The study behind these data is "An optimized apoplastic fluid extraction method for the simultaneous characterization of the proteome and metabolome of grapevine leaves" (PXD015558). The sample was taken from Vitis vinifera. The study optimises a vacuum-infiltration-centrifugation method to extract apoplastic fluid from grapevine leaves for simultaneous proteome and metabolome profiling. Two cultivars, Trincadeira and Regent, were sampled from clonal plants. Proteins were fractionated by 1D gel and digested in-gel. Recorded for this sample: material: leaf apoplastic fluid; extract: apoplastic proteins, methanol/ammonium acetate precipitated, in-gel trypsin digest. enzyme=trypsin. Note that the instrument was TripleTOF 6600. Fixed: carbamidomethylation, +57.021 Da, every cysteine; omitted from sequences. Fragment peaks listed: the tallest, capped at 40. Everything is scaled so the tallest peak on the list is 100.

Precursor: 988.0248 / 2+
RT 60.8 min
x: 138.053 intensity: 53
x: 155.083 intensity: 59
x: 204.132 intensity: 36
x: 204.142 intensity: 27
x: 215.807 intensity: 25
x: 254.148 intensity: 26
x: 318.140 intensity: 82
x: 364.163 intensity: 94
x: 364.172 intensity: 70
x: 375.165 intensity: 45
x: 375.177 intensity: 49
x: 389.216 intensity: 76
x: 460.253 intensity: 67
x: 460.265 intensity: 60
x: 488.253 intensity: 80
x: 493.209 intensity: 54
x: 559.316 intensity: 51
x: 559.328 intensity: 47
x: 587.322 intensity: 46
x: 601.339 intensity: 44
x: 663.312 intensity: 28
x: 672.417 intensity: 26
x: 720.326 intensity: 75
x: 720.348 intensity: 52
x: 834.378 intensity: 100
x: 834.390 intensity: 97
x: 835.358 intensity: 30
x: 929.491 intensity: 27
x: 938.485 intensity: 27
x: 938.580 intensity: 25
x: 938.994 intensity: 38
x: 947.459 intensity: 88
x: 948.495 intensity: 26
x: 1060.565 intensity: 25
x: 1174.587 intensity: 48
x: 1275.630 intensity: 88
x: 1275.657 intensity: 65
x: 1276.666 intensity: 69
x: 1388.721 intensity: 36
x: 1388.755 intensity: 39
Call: VPGYGLITNIINGGIECGK (confidence 99%)
Modifications: only the fixed ones; Molecular formula: C87H143N23O27S; Backbone bonds with an ion: 13 of 18; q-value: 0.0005; Precursor neutral mass: 1974.035 Da; Order taken from the database: P2-G3, Y4-L6, G14-I15, G18-K19
Peak annotations: 204.132 y2, 364.163 y3, 493.209 y4, 663.312 y6, 720.326 y7, 834.378 y8, 947.459 y9, 1060.565 y10, 1174.587 y11, 1275.630 y12, 1388.721 y13, 938.485 y18++, 254.148 b3, 587.322 b6, 929.491 y18-H2O++, 559.328 a6, 318.140 internal-PGY, 375.165 internal-PGYG, 488.253 internal-PGYGL, 601.339 internal-PGYGLI, 938.994 y18++ M+1